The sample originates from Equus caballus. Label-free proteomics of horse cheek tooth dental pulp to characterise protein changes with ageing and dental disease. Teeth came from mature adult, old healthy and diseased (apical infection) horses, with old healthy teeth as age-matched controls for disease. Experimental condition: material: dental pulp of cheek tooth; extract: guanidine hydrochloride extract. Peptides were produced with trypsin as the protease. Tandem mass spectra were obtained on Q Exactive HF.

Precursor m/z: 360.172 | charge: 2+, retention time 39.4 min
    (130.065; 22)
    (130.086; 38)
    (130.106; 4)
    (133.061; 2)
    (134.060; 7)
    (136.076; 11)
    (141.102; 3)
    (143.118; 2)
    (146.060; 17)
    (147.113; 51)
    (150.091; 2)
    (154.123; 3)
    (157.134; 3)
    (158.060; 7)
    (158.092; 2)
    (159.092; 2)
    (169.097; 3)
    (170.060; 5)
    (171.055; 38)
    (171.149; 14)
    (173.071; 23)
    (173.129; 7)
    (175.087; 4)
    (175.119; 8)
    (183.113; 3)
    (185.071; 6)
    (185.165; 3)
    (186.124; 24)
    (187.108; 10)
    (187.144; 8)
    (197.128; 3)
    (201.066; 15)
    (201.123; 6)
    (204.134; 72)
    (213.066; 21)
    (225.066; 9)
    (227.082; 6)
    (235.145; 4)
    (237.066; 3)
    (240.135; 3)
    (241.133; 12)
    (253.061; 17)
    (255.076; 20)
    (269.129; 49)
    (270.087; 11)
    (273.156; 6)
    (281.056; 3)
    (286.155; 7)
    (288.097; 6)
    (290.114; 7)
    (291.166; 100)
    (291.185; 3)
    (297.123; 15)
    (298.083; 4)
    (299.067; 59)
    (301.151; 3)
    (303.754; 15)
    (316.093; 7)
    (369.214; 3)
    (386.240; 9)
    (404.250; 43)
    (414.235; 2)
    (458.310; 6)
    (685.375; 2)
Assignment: [-17.0265]-QM[+15.9949]GISGK, 0.80
Observed mass: 718.329 Da
Annotation: {"291.166": "y3", "204.134": "y2", "299.067": "b3-NH3", "147.113": "y1", "404.250": "y4", "130.086": "y1-NH3", "186.124": "y2-H2O", "187.108": "y2-NH3", "386.240": "y4-H2O", "316.093": "b3", "173.129": "int. IS-CO", "201.123": "int. IS", "273.156": "y3-H2O", "298.083": "b3-H2O", "183.113": "int. IS-H2O"}